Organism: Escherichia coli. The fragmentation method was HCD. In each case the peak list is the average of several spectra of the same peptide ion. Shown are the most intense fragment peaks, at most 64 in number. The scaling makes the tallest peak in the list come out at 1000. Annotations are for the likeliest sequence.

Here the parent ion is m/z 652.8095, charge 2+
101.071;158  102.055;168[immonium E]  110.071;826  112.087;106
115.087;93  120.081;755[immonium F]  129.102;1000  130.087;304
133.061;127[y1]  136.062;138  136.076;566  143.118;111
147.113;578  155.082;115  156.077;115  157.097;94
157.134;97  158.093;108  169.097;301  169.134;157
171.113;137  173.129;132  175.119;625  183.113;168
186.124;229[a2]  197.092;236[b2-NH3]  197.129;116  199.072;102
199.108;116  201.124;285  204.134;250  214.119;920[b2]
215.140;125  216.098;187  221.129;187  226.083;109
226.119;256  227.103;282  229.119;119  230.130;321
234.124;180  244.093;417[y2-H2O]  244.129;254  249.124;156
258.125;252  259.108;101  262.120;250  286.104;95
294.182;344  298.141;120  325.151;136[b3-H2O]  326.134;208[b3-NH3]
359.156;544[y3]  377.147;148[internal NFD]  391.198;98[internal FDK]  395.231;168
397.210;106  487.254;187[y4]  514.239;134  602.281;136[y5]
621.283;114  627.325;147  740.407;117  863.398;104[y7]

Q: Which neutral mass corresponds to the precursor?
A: (m/z − 1.00728) × 2 = 1303.604 Da.

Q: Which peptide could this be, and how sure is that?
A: VNEVNFDKPEN
P(correct): 99%

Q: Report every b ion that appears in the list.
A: b2.

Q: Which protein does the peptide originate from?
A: Transcription termination factor Rho (rho, P0AG30), residues 116 to 126.